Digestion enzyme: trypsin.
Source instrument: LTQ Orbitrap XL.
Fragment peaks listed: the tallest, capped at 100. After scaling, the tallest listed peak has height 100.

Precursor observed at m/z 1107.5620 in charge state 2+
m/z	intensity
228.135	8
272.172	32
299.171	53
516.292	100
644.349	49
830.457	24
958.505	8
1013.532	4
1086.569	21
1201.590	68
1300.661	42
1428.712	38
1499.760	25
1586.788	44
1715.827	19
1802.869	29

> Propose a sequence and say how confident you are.
AINLSESAQVDQQSVQPFPR, probability 99%

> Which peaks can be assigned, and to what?
516.292: y4
1201.590: y10
299.171: b3
644.349: y5
1586.788: y14
1300.661: y11
1428.712: y12
272.172: y2
1802.869: y16
1499.760: y13
830.457: y7
1086.569: y9
1715.827: y15
958.505: y8
228.135: internal-IN
1013.532: b10

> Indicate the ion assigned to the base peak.
The ion observed at m/z 516.292 is y4. It represents the last 4 residues (PFPR), charge 1+.

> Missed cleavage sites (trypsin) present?
There are none.